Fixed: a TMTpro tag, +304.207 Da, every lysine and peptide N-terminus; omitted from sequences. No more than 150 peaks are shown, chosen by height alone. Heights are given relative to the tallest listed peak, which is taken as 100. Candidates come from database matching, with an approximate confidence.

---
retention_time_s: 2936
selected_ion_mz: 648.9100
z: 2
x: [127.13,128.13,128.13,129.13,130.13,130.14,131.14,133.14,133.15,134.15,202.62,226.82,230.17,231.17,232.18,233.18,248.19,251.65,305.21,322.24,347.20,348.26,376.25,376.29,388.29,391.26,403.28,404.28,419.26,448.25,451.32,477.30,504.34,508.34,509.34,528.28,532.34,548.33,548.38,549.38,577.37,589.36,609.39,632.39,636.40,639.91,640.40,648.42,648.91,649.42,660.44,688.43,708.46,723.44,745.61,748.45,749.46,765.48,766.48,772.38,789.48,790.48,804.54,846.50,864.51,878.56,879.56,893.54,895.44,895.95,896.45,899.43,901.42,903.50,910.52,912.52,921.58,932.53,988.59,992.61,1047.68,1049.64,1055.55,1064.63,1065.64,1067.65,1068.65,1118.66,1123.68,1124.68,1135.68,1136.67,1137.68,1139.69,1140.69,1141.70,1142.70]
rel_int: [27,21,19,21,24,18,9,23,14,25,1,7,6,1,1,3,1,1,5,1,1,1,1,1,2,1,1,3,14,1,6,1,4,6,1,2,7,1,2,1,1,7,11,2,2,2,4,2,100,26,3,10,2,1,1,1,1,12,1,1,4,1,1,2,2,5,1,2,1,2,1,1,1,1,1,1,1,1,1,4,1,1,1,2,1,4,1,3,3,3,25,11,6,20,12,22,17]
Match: NIGVTGK
Confidence: 0.99
Monoisotopic mass: 1295.8058 Da; Error: -0.3 ppm; Source protein: D-amino acid dehydrogenase (dadA, Q6MQY0); Protein positions: 162-168; Taxon: Bdellovibrio bacteriovorus
Assigned peaks: 648.91 precursor^2+, 127.13 tag reporter, 649.42 precursor^2+ isotope, 134.15 tag reporter, 130.13 tag reporter, 133.14 tag reporter, 129.13 tag reporter, 128.13 tag reporter, 128.13 tag reporter, 130.14 tag reporter, 419.26 b1, 133.15 tag reporter, 765.48 y5, 609.39 y3, 688.43 b4, 131.14 tag reporter, 589.36 b3, 532.34 b2, 508.34 y2, 451.32 y1, 878.56 y6, 305.21 whole tag, 789.48 b5, 640.40 precursor-17^2+, 504.34 a2, 660.44 a4, 846.50 b6, 708.46 y4, 639.91 precursor-18^2+, 391.26 a1, 766.48 y5 isotope, 509.34 y2 isotope, 879.56 y6 isotope, 748.45 y5-17, 790.48 b5 isotope

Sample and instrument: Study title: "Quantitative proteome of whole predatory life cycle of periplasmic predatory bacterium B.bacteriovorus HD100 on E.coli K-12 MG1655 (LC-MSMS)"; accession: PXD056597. The sample derives from Bdellovibrio bacteriovorus HD100. The sample: strain: HD100 and K-12 MG1655; material: cell pellet; genotype: wild type; medium: Ca/HEPES buffer. Protein cleavage by trypsin. Instrument | Orbitrap Fusion Lumos.